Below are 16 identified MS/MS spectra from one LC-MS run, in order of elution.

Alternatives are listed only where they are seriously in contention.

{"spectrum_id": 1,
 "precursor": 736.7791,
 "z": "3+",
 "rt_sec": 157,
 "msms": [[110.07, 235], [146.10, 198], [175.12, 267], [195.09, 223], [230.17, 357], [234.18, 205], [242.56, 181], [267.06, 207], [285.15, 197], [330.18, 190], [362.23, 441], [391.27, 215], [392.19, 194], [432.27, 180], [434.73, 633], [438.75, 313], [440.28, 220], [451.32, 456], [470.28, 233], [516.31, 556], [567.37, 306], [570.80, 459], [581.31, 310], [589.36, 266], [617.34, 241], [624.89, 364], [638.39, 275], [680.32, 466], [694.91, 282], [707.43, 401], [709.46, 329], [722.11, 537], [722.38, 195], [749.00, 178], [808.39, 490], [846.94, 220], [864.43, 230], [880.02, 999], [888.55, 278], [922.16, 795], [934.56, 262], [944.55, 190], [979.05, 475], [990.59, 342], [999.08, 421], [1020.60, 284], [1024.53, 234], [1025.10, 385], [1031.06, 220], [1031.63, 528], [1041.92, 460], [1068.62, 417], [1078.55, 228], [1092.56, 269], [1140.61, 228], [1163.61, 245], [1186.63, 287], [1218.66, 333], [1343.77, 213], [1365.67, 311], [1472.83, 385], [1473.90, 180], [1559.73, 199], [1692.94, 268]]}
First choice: (+304.21)-QK(+304.21)PGGTPNLQQK(+304.21) (0.99)
PTMs: a TMTpro tag on the N-terminus, a TMTpro tag on K2 and a TMTpro tag on K12
Precursor mass error: -2.4 ppm
Bond coverage: 6 of 11
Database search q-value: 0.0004
Peak annotations: 451.32 y(1); 516.31 y(6)²⁺; 589.36 b(6)²⁺; 694.91 b(8)²⁺; 707.43 y(3); 880.02 y(11)-NH3²⁺; 934.56 y(5); 1031.63 y(6); 1343.77 y(10)

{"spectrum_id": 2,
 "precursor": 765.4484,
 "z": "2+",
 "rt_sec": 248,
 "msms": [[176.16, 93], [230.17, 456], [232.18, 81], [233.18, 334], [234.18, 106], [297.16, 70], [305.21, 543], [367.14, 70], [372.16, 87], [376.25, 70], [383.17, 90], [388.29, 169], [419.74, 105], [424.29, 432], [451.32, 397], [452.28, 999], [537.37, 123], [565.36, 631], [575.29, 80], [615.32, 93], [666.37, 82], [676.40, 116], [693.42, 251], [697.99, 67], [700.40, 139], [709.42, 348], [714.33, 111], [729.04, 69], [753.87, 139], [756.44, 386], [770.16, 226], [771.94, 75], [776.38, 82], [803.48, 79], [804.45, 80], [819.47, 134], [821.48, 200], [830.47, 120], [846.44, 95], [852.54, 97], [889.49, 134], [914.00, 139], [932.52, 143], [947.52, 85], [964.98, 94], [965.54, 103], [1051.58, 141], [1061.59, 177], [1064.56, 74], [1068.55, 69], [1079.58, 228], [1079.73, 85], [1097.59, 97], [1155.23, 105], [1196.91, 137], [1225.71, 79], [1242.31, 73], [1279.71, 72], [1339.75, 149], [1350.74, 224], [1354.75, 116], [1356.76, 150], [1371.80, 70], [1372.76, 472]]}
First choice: (+304.21)-IFRDEGGK(+304.21) (0.90)
PTMs: a TMTpro tag on the N-terminus and a TMTpro tag on K8
Precursor mass error: -2.4 ppm
Bond coverage: 3 of 7
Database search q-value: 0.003
Peak annotations: 305.21 cleaved tag; 451.32 y(1); 537.37 a(2); 565.36 b(2); 676.40 y(4)-H2O; 756.44 precursor-H2O²⁺; 819.47 b(4)-NH3; 947.52 b(5)-H2O; 965.54 b(5); 1051.58 a(7); 1061.59 b(7)-H2O; 1079.58 b(7)

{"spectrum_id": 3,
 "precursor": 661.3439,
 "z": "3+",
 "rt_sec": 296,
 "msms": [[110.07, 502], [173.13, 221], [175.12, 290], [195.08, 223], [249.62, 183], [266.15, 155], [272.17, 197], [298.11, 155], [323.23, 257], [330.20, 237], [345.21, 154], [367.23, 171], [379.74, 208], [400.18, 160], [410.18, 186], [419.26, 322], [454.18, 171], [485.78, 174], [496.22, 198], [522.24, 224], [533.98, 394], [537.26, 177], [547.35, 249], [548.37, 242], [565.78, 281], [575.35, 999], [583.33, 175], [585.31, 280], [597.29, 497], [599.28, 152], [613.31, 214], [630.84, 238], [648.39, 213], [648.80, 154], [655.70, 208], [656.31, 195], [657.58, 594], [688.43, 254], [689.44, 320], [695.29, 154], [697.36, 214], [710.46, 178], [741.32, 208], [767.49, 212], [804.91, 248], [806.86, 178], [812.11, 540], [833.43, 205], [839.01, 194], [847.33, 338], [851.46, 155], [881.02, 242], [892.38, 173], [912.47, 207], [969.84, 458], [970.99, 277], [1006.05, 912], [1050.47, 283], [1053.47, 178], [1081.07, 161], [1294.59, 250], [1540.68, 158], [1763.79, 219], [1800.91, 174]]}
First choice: (+304.21)-NVGLMIC(+57.02)GHVHMGPR (0.99)
PTMs: a TMTpro tag on the N-terminus and carbamidomethylation on C7
Precursor mass error: -1.7 ppm
Bond coverage: 8 of 14
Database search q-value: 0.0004
Peak annotations: 110.07 imm(H); 175.12 y(1); 272.17 y(2); 419.26 b(1); 454.18 internal C(+57.02)GHV; 547.35 a(3); 575.35 b(3); 597.29 y(5); 688.43 b(4); 833.43 y(7); 1050.47 y(9); 1294.59 y(11)

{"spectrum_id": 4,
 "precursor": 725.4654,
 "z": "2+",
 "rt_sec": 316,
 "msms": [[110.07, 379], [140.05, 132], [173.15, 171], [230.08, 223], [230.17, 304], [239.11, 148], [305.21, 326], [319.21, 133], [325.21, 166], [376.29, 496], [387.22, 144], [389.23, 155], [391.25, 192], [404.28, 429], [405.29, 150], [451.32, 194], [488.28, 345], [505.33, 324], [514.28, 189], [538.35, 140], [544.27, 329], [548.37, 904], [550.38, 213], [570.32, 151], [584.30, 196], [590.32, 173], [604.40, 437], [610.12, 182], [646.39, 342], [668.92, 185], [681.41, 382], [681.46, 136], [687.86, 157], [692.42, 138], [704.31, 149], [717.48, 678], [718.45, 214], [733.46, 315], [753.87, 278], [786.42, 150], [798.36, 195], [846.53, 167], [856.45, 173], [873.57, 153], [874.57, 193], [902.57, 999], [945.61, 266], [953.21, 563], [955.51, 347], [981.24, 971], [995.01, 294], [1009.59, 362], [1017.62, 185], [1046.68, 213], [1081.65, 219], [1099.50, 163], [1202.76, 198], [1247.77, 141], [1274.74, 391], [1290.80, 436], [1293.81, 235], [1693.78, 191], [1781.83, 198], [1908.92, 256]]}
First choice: (+304.21)-VTVLGQPK(+304.21) (0.99)
PTMs: a TMTpro tag on the N-terminus and a TMTpro tag on K8
Precursor mass error: -3.4 ppm
Bond coverage: 6 of 7
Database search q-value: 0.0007
Peak annotations: 305.21 cleaved tag; 376.29 a(1); 404.28 b(1); 451.32 y(1); 505.33 b(2); 548.37 y(2); 604.40 b(3); 717.48 b(4); 733.46 y(4); 846.53 y(5); 874.57 a(6); 902.57 b(6); 945.61 y(6)

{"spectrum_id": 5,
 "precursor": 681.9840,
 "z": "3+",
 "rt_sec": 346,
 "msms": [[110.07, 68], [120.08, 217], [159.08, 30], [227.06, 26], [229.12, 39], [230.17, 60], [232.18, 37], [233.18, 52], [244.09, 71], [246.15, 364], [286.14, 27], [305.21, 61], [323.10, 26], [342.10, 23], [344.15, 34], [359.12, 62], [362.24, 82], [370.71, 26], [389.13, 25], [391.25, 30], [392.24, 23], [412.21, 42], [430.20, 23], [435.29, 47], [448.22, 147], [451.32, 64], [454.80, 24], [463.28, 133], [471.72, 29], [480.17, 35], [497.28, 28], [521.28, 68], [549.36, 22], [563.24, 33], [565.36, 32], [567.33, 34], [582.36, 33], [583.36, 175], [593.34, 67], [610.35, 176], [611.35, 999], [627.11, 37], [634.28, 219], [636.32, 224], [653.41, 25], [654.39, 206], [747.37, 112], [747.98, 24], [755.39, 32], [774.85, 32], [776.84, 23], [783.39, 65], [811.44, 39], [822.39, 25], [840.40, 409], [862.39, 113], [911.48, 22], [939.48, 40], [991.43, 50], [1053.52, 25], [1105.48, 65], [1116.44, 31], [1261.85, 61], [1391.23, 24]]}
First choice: (+304.21)-SEDFGVNEDLADSDAR (0.99)
PTMs: a TMTpro tag on the N-terminus
Precursor mass error: -2.5 ppm
Bond coverage: 13 of 15
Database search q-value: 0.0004
Peak annotations: 120.08 imm(F); 229.12 internal DL; 244.09 internal NE; 246.15 y(2); 305.21 cleaved tag; 344.15 y(3)-NH3; 359.12 internal NED; 389.13 internal ADSD; 392.24 b(1); 430.20 y(4)-H2O; 448.22 y(4); 521.28 b(2); 563.24 y(5); 634.28 y(6); 636.32 b(3); 747.37 y(7); 755.39 a(4); 783.39 b(4); 822.39 b(5)-H2O; 840.40 b(5); 862.39 y(8); 911.48 a(6); 939.48 b(6); 991.43 y(9); 1053.52 b(7); 1105.48 y(10)

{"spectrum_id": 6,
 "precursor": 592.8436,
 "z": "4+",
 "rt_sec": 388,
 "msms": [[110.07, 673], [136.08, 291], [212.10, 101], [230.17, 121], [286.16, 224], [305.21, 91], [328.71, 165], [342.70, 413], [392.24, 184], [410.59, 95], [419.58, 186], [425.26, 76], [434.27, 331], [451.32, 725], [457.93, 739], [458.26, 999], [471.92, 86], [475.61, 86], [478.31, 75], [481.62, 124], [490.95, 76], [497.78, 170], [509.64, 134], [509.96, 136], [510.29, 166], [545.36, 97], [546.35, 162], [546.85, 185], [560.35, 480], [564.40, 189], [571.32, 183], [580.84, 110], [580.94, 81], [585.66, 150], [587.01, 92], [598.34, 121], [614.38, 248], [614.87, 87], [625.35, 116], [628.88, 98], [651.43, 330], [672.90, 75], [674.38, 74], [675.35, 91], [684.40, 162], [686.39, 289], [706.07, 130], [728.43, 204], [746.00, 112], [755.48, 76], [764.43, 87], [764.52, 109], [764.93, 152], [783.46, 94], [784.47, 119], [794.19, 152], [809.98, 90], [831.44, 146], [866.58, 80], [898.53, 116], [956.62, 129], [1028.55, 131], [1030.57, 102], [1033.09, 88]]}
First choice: (+304.21)-RPAILTYHDVGLNYK(+304.21) (0.98)
PTMs: a TMTpro tag on the N-terminus and a TMTpro tag on K15
Precursor mass error: -4.5 ppm
Bond coverage: 9 of 14
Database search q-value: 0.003
Peak annotations: 110.07 imm(H); 136.08 imm(Y); 305.21 cleaved tag; 419.58 b(8)³⁺; 451.32 y(1); 457.93 b(9)³⁺; 458.26 b(9)³⁺ 13C; 490.95 b(10)³⁺; 509.96 b(11)³⁺; 510.29 b(11)³⁺ 13C; 560.35 b(7)²⁺; 585.66 b(13)³⁺; 614.38 y(2); 625.35 y(8)²⁺; 628.88 b(8)²⁺; 686.39 b(9)²⁺; 728.43 y(3); 764.43 b(11)²⁺; 764.93 b(11)²⁺ 13C; 898.53 y(5); 956.62 b(6)

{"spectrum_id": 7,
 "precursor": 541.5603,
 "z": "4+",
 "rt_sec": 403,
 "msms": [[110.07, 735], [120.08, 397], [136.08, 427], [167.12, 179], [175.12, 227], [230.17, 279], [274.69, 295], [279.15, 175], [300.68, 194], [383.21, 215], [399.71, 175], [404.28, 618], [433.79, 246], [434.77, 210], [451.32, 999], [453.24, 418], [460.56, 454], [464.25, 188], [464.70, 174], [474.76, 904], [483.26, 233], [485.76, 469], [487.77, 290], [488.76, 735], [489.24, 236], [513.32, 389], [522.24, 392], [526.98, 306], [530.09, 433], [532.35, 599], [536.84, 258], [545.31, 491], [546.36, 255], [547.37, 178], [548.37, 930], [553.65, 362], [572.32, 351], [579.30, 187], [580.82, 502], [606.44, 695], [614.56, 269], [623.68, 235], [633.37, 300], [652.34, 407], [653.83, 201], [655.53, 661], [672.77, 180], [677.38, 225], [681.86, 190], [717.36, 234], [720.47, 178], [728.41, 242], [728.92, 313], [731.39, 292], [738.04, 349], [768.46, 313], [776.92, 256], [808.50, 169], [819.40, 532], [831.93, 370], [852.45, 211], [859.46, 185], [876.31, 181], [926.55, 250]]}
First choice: (+304.21)-STFQAHLAPVVC(+57.02)PK(+304.21) (0.90)
PTMs: a TMTpro tag on the N-terminus, carbamidomethylation on C12 and a TMTpro tag on K14
Precursor mass error: -2.1 ppm
Bond coverage: 6 of 13
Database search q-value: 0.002
Peak annotations: 110.07 imm(H); 120.08 imm(F); 274.69 y(2)²⁺; 451.32 y(1); 488.76 b(6)²⁺; 545.31 b(7)²⁺; 548.37 y(2); 572.32 b(8)-NH3²⁺; 580.82 b(8)²⁺; 728.41 b(11)²⁺; 728.92 b(11)²⁺ 13C

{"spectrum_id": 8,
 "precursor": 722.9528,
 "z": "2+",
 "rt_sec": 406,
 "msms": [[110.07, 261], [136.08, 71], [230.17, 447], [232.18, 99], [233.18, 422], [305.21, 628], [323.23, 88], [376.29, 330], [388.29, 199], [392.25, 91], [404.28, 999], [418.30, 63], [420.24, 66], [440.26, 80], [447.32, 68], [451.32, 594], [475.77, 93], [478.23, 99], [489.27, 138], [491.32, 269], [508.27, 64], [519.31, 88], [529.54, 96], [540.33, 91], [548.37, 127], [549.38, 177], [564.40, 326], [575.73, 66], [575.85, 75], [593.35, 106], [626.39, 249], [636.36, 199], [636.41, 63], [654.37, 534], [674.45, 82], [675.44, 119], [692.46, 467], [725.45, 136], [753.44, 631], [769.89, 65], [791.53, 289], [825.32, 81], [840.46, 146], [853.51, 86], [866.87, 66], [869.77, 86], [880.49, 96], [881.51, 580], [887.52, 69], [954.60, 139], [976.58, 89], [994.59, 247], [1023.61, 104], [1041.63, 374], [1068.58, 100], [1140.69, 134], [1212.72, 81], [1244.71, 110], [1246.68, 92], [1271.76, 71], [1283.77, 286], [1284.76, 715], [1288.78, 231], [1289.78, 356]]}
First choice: (+304.21)-VSYVQLK(+304.21) (0.99)
PTMs: a TMTpro tag on the N-terminus and a TMTpro tag on K7
Precursor mass error: -2.5 ppm
Bond coverage: 6 of 6
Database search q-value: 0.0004
Peak annotations: 136.08 imm(Y); 305.21 cleaved tag; 376.29 a(1); 404.28 b(1); 451.32 y(1); 478.23 internal SYVQ; 491.32 b(2); 564.40 y(2); 626.39 a(3); 636.36 b(3)-H2O; 654.37 b(3); 674.45 y(3)-H2O; 675.44 y(3)-NH3; 692.46 y(3); 725.45 a(4); 753.44 b(4); 791.53 y(4); 853.51 a(5); 881.51 b(5); 954.60 y(5); 976.58 b(6)-H2O; 994.59 b(6); 1023.61 y(6)-H2O; 1041.63 y(6)

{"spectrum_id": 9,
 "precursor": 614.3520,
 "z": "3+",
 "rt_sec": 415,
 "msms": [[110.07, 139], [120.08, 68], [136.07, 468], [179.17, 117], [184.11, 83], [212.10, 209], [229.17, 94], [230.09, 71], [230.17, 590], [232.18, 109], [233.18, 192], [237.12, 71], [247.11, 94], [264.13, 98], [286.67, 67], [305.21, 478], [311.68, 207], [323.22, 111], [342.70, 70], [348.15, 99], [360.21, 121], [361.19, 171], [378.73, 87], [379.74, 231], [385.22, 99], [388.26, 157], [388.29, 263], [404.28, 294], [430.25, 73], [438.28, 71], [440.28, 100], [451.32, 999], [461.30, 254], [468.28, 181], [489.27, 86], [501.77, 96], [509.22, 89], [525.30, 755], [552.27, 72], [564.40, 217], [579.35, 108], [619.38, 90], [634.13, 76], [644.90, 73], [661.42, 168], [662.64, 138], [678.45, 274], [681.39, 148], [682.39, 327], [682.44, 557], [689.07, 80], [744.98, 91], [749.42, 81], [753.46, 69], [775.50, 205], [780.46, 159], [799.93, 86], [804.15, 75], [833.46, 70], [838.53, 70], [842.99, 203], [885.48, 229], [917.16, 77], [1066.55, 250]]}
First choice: (+304.21)-YGPPPSYPNLK(+304.21) (0.99)
PTMs: a TMTpro tag on the N-terminus and a TMTpro tag on K11
Precursor mass error: -2.1 ppm
Bond coverage: 6 of 10
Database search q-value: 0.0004
Peak annotations: 136.07 imm(Y); 305.21 cleaved tag; 348.15 internal PSY; 379.74 y(4)-NH3²⁺; 388.26 y(4)²⁺; 440.28 a(1); 451.32 y(1); 468.28 b(1); 525.30 b(2); 564.40 y(2); 661.42 y(3)-NH3; 678.45 y(3); 775.50 y(4); 885.48 b(6)-H2O; 1066.55 b(7)

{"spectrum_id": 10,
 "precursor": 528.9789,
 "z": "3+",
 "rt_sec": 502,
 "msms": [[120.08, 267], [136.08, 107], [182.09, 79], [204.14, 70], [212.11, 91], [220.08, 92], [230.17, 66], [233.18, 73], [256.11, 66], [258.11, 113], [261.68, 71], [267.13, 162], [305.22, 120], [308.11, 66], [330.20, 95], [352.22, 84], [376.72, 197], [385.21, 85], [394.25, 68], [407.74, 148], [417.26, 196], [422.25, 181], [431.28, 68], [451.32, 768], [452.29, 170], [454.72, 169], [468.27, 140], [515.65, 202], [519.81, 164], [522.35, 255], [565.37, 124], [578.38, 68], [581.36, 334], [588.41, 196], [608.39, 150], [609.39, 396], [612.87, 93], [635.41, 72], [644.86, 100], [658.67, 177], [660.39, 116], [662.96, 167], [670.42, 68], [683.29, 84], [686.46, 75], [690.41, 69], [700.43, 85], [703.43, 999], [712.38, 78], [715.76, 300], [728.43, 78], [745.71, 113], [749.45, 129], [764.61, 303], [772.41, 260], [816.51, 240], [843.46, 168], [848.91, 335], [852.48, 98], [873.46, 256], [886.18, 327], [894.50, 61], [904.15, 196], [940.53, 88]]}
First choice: (+304.21)-LGLDIC(+57.02)SAK(+304.21) (0.99)
PTMs: a TMTpro tag on the N-terminus, carbamidomethylation on C6 and a TMTpro tag on K9
Precursor mass error: -3.4 ppm
Bond coverage: 6 of 8
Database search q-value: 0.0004
Peak annotations: 261.68 y(2)²⁺; 305.22 cleaved tag; 385.21 y(4)²⁺; 451.32 y(1); 522.35 y(2); 588.41 b(3); 609.39 y(3); 703.43 b(4); 816.51 b(5)

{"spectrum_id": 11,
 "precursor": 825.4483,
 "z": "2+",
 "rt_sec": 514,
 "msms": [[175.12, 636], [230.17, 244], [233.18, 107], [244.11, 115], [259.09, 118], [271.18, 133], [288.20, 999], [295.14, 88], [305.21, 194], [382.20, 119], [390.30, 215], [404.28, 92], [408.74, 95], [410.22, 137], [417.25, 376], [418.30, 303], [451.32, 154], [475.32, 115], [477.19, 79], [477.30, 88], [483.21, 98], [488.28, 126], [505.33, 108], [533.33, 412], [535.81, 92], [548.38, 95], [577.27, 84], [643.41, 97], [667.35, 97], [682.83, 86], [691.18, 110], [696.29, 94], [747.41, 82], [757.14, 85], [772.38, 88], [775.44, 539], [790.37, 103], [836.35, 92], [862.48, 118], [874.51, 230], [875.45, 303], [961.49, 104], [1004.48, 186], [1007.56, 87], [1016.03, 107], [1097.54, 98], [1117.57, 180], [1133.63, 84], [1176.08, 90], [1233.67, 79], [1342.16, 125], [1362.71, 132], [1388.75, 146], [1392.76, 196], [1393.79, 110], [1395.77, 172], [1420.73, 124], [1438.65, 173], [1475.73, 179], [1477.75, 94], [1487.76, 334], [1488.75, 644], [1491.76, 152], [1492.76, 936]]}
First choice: (+304.21)-IDLEVFEMPPR (0.99)
PTMs: a TMTpro tag on the N-terminus
Precursor mass error: +0.1 ppm
Bond coverage: 6 of 10
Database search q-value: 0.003
Peak annotations: 175.12 y(1); 305.21 cleaved tag; 390.30 a(1); 418.30 b(1); 505.33 a(2); 533.33 b(2); 775.44 b(4); 874.51 b(5); 875.45 y(7); 1004.48 y(8); 1117.57 y(9)

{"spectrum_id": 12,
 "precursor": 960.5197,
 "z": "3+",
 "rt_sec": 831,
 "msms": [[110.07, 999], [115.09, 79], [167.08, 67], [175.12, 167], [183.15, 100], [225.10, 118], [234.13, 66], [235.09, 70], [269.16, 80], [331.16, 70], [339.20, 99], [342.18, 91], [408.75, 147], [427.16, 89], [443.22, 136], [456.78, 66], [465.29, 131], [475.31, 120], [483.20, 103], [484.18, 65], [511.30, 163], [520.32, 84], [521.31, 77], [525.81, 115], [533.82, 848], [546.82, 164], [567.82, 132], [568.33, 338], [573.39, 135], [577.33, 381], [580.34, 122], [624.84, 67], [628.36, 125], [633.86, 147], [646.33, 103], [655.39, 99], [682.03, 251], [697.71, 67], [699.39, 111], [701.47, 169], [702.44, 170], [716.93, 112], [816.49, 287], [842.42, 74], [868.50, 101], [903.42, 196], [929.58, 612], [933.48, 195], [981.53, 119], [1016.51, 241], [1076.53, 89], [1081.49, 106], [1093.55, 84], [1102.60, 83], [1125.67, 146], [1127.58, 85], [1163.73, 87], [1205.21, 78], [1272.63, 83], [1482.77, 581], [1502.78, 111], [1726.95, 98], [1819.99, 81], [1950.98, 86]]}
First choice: (+304.21)-GIVQNLHSMLPIQQLQEWGVER (0.99)
PTMs: a TMTpro tag on the N-terminus
Precursor mass error: -2.6 ppm
Bond coverage: 13 of 21
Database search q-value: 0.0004
Peak annotations: 110.07 imm(H); 175.12 y(1); 225.10 internal HS; 339.20 internal PIQ; 342.18 internal VQN; 443.22 y(4)-NH3; 475.31 b(2); 533.82 b(7)²⁺; 568.33 b(8)-H2O²⁺; 577.33 b(8)²⁺; 580.34 internal PIQQL; 633.86 b(9)-H2O²⁺; 646.33 y(5); 699.39 b(10)²⁺; 702.44 b(4); 816.49 b(5); 868.50 b(13)²⁺; 903.42 y(7); 929.58 b(6); 1016.51 y(8); 1272.63 y(10); 1482.77 y(12); 1950.98 y(16)

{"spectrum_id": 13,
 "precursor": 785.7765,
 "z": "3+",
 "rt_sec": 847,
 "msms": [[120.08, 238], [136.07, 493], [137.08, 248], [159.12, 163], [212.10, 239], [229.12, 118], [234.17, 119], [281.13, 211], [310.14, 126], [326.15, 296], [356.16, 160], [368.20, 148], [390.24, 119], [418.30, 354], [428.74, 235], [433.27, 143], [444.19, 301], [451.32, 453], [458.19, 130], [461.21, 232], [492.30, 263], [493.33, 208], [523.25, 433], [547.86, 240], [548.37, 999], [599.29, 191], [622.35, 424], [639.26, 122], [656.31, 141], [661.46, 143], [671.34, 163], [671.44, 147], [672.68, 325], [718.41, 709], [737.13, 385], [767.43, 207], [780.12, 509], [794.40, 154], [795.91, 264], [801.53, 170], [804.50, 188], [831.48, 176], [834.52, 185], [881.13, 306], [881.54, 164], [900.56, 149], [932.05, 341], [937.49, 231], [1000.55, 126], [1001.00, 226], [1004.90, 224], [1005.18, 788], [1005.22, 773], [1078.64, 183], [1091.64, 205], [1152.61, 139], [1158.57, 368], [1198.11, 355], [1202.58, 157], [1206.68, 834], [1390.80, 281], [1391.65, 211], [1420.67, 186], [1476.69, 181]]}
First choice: (+304.21)-IEGNLIFDPNNYLPK(+304.21) (0.99)
PTMs: a TMTpro tag on the N-terminus and a TMTpro tag on K15
Precursor mass error: -2.3 ppm
Bond coverage: 8 of 14
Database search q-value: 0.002
Peak annotations: 120.08 imm(F); 136.07 imm(Y); 326.15 internal PNN; 418.30 b(1); 451.32 y(1); 548.37 y(2); 661.46 y(3); 718.41 b(4); 831.48 b(5); 1091.64 b(7); 1206.68 b(8)

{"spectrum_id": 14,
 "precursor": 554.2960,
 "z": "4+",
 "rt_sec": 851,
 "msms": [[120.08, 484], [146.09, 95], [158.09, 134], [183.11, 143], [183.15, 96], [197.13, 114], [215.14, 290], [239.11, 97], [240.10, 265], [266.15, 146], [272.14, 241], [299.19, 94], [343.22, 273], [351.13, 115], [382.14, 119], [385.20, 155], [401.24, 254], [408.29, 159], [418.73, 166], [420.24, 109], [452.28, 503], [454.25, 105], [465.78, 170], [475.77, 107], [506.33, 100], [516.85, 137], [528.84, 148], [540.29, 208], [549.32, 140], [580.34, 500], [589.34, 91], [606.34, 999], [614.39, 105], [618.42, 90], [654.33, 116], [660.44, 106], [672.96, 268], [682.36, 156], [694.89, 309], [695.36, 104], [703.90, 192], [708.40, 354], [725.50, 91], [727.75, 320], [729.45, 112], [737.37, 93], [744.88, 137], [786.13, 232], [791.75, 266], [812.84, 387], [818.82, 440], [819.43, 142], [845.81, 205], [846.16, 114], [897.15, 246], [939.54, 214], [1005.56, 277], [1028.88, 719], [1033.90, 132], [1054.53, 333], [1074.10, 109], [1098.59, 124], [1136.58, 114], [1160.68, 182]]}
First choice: (+304.21)-FQQQLEQLSAMGFLNR (0.90)
PTMs: a TMTpro tag on the N-terminus
Precursor mass error: -1.7 ppm
Bond coverage: 7 of 15
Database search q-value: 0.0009
Peak annotations: 120.08 imm(F); 158.09 y(1)-NH3; 272.14 y(2)-NH3; 452.28 b(1); 549.32 y(4); 580.34 b(2); 606.34 y(5); 708.40 b(3); 737.37 y(6); 744.88 y(13)-H2O²⁺; 819.43 b(4)-NH3; 1136.58 y(10)

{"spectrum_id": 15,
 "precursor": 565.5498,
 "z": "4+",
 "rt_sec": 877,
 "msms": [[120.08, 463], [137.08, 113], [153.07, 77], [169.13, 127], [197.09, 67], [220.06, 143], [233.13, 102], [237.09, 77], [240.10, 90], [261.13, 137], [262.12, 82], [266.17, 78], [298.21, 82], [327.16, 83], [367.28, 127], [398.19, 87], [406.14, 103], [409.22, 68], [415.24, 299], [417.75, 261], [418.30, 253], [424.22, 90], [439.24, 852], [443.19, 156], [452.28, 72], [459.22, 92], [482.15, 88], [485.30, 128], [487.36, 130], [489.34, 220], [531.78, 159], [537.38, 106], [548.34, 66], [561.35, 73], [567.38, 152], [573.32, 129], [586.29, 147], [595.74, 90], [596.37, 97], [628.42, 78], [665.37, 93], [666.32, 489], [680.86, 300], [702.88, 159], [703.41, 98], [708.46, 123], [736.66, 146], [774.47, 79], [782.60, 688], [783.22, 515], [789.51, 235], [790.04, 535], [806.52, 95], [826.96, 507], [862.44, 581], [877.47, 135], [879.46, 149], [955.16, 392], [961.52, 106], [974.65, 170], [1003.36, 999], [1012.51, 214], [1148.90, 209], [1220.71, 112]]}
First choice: (+304.21)-LAMQEFM(+15.99)ILPVGAESFR (0.90)
PTMs: a TMTpro tag on the N-terminus and oxidation on M7
Precursor mass error: -2.8 ppm
Bond coverage: 6 of 16
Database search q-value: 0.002
Peak annotations: 120.08 imm(F); 409.22 y(3); 418.30 b(1); 489.34 b(2); 666.32 y(6); 862.44 y(8); 877.47 b(5)

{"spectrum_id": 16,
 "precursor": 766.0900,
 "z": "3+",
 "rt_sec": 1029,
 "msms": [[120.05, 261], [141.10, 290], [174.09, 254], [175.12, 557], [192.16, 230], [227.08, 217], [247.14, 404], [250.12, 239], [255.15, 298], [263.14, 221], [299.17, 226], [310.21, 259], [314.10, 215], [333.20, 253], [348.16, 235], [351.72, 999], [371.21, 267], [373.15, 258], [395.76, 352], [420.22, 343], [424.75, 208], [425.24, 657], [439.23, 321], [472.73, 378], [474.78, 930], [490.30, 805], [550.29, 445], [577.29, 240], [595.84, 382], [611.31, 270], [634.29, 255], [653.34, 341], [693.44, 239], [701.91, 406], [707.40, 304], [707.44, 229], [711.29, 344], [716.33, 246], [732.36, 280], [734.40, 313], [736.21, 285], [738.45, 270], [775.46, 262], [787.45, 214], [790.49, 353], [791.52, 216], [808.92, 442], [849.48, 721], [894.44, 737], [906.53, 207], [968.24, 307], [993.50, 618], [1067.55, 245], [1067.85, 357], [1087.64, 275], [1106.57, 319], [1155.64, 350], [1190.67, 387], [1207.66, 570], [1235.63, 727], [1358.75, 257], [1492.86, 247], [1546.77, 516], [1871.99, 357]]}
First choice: (+304.21)-ANIVM(+15.99)VLEIVSGGELFER (0.90)
PTMs: a TMTpro tag on the N-terminus and oxidation on M5
Precursor mass error: +0.5 ppm
Bond coverage: 7 of 17
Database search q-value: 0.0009
Peak annotations: 175.12 y(1); 490.30 b(2); 732.36 y(6)-H2O; 849.48 b(5); 894.44 y(8); 993.50 y(9); 1106.57 y(10); 1190.67 b(8); 1235.63 y(11)

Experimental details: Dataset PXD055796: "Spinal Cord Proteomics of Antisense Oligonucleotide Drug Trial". Organism of origin: Homo sapiens. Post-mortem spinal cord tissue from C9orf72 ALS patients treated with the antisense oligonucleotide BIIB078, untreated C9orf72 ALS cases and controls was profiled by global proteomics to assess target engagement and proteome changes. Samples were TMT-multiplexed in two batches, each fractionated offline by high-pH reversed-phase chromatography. Sample details: run type: fraction series; material: spinal cord tissue; extract: high-pH reversed-phase peptide fraction; fraction: 23. The digestion used trypsin. Precursors were fragmented using HCD; instrument: Orbitrap Astral.